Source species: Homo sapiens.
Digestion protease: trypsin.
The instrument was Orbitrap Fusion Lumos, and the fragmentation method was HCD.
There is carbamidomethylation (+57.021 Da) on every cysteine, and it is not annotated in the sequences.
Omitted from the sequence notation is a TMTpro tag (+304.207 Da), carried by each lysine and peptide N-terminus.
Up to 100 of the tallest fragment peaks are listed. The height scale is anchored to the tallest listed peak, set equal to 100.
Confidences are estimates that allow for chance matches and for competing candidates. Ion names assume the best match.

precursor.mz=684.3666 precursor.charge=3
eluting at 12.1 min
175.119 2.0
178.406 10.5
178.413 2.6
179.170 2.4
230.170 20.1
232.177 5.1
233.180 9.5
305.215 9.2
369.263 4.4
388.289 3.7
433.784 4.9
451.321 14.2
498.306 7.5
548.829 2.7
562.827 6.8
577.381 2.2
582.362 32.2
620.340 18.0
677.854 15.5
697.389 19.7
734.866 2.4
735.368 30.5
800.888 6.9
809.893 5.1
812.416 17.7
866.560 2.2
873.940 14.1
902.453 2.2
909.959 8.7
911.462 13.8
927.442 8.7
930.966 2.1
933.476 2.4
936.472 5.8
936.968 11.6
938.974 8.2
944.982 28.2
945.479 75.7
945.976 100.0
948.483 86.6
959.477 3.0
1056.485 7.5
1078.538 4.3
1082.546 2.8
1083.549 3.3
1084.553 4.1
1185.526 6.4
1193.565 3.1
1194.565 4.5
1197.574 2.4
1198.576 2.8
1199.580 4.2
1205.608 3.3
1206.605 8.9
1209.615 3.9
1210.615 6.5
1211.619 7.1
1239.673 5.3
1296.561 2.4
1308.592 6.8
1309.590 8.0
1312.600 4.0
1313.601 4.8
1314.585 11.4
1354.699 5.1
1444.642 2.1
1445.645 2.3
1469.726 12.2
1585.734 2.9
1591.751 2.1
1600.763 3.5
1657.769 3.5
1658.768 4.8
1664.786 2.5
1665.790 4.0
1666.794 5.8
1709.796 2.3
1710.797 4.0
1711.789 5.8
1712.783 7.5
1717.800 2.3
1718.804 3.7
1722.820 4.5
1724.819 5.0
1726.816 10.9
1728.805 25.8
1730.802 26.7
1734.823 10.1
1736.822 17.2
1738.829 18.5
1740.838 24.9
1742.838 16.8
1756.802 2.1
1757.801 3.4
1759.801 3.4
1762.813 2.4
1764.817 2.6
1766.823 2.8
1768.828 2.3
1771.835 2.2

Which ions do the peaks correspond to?
m/z 305.22: cleaved tag
m/z 369.26: b1²⁺
m/z 433.78: b2²⁺
m/z 451.32: y1
m/z 498.31: b3²⁺
m/z 562.83: b4²⁺
m/z 582.36: y2
m/z 620.34: b5²⁺
m/z 677.85: b6²⁺
m/z 697.39: y3
m/z 735.37: b7²⁺
m/z 800.89: b8²⁺
m/z 812.42: y4
m/z 866.56: b2
m/z 927.44: y5
m/z 1056.49: y6
m/z 1185.53: y7
m/z 1239.67: b5
m/z 1296.56: y8-H2O
m/z 1354.70: b6
m/z 1469.73: b7
m/z 1600.76: b8

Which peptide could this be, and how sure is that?
KEEEDDDMK
How sure: 99%
Also possible: none found

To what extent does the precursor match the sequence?
Error in ppm: +3.4 (calculated m/z 684.3643).